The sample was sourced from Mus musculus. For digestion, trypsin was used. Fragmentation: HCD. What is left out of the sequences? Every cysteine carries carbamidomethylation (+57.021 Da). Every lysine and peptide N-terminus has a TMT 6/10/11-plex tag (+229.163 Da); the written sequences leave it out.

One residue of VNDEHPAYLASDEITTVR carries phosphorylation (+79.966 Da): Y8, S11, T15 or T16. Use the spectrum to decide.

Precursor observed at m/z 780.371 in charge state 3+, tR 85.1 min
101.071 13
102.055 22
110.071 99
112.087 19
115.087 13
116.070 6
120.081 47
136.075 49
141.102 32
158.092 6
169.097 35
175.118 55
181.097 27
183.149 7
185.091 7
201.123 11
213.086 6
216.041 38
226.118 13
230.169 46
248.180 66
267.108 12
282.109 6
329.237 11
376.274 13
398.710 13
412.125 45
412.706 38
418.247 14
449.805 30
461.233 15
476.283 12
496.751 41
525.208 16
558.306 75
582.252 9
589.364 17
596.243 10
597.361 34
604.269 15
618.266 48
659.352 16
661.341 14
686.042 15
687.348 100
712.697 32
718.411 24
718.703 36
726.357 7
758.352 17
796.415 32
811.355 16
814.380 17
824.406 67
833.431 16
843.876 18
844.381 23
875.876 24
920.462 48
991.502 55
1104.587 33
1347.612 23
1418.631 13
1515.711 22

Looking at b8^2+ at 618.266, y8 at 920.462 and y9 at 991.502, the match is with Y8, not with S11. Supporting ion data: b8^2+ at 618.266, y8 at 920.462 and y9 at 991.502. Fit: Y8, not T15. Localization to Y8 is in line with b8^2+ at 618.266, y8 at 920.462 and y9 at 991.502; localization to T16 is not. Answer: Y8 (VNDEHPAY[+79.9663]LASDEITTVR).

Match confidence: 99%
Fragment ions:
* 687.348 = b4
* 110.071 = imm(H)
* 558.306 = b3
* 824.406 = b5
* 175.118 = y1
* 991.502 = y9
* 136.075 = imm(Y)
* 920.462 = y8
* 618.266 = b8^2+
* 230.169 = cleaved tag
* 412.125 = int PAY[+79.9663]
* 496.751 = b7^2+
* 412.706 = b5^2+
* 216.041 = imm(Y(ph))
* 169.097 = int PA
* 1104.587 = y10
* 796.415 = a5
* 141.102 = int PA-28
* 718.411 = y6
* 875.876 = b13^2+
* 1347.612 = y11
* 102.055 = imm(E)
* 1515.711 = y13
* 112.087 = imm(R-17)
* 758.352 = y13^2+
* 589.364 = y5
* 833.431 = y7
* 811.355 = b12^2+
* 659.352 = a4
* 525.208 = int PAY[+79.9663]L
* 461.233 = b6^2+
* 267.108 = int EH
* 476.283 = y4
* 329.237 = b1
* 201.123 = int TV
* 596.243 = int PAY[+79.9663]LA
* 158.092 = y1-17